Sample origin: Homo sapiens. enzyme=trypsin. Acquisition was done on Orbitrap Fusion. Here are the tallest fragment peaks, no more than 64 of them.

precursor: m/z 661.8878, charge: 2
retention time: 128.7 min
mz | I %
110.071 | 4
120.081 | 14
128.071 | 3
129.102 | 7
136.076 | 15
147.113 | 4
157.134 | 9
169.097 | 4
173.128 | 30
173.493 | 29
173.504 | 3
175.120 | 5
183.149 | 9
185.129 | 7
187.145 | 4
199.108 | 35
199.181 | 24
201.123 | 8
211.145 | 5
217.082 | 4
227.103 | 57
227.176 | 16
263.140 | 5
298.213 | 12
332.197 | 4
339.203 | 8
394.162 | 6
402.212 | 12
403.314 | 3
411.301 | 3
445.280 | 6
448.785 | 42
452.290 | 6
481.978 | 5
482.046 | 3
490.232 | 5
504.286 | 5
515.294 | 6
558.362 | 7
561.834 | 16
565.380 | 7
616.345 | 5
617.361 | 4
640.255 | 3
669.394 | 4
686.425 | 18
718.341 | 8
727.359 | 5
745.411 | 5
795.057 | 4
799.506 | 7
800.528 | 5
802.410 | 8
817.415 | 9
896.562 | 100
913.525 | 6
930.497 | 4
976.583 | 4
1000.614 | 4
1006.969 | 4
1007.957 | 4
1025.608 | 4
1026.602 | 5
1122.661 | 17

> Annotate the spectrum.
m/z 147.11: y1 +K
m/z 332.20: y3 +NA
m/z 445.28: y4 +L
m/z 558.36: y5 +L
m/z 686.43: y6 +Q
m/z 799.51: y7 +I
m/z 896.56: y8 +P
m/z 448.79: y8(2+)
m/z 1025.61: y9 +E
m/z 1122.66: y10 +P
m/z 561.83: y10(2+)
m/z 201.12: b2 +SL
m/z 129.10: y1-H2O
m/z 669.39: y6-NH3
m/z 173.13: a2
m/z 339.20: internal PIQ
m/z 452.29: internal PIQL

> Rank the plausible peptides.
SLPEPIQLLNAK, probability 0.99

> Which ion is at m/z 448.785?
You are looking at y8(2+) at m/z 448.785, which corresponds to the last 8 residues (PIQLLNAK), charge 2+.

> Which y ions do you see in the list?
y1, y3, y4, y5, y6, y7, y8, y9 and y10.